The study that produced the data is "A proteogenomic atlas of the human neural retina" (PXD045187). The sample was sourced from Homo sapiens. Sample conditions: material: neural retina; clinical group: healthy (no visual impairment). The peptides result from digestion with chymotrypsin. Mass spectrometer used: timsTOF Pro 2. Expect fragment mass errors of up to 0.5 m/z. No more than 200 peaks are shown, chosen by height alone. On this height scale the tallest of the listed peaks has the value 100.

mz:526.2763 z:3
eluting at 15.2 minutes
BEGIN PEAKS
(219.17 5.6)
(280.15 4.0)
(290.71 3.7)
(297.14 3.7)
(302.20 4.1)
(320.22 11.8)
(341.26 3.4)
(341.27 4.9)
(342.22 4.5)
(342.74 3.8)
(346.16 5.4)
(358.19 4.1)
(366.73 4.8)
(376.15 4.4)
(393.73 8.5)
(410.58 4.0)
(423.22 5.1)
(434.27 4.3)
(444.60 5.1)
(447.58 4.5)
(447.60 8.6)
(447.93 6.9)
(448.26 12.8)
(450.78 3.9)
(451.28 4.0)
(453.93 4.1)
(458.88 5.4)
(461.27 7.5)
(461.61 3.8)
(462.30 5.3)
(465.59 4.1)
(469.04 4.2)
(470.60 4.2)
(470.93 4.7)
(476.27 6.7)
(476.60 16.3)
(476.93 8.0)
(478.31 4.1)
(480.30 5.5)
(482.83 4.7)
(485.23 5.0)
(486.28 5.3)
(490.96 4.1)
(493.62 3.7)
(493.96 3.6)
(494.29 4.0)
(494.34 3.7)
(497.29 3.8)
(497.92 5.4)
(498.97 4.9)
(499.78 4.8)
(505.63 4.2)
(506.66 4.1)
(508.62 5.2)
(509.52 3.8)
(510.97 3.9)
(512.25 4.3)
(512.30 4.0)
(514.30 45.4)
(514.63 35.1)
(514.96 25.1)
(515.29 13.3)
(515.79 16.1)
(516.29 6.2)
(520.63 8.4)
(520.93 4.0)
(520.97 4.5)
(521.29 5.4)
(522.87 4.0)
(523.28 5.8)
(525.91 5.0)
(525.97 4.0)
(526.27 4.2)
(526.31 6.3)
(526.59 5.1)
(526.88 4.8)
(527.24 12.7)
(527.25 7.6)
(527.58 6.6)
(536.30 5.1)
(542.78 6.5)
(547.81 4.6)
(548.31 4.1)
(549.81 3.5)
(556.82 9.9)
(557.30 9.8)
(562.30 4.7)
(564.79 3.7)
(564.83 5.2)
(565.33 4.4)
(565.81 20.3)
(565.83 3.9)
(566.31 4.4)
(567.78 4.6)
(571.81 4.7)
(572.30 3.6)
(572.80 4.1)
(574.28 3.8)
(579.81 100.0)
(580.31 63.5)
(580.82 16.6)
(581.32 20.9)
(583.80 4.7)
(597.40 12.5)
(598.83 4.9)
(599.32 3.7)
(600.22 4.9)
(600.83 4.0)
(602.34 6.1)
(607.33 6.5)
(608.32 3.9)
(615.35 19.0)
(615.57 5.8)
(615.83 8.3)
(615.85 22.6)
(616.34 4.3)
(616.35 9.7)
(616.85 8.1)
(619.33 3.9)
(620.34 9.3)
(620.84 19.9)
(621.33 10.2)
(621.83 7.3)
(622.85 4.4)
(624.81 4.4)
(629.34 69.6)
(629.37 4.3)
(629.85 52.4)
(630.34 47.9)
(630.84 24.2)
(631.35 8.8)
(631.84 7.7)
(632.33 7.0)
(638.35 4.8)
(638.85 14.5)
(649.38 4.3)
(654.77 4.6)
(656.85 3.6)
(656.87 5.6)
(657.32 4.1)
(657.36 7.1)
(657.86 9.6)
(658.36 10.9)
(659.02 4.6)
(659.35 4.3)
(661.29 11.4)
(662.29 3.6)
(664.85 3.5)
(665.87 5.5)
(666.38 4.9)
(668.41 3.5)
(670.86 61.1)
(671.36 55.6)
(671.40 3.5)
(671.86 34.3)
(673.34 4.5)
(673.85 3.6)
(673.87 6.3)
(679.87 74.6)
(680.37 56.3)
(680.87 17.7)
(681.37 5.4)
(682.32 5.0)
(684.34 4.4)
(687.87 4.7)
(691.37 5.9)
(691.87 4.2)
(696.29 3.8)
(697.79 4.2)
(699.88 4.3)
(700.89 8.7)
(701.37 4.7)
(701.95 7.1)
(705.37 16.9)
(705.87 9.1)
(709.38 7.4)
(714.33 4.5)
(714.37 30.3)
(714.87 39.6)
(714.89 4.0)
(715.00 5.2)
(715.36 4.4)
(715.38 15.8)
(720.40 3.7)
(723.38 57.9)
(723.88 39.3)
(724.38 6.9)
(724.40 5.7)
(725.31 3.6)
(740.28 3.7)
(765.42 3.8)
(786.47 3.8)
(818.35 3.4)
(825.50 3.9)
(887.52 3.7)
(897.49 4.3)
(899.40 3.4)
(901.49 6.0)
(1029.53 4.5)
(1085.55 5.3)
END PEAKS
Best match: AIRKQSTDEEVTSL (prob. 99%)
Modified residues: none
Error: -2.1 ppm
Bond coverage: 8 of 13
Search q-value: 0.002
Observed mass: 1575.807 Da
Cleavage: one end was not made by the enzyme
Order not fixed by the main ion series: A1-R3, K4-Q5, S6-T7, D8-E9
Fragment matches: 579.81 b10++ | 679.87 b12++ | 629.34 b11++ | 670.86 b12-H2O++ | 723.38 b13++ | 714.37 b13-H2O++ | 597.40 b5 | 320.22 y3 | 620.34 b11-H2O++ | 393.73 b7++ | 520.63 precursor-H2O+++ | 219.17 y2 | 341.27 b3 | 1029.53 b9 | 548.31 y5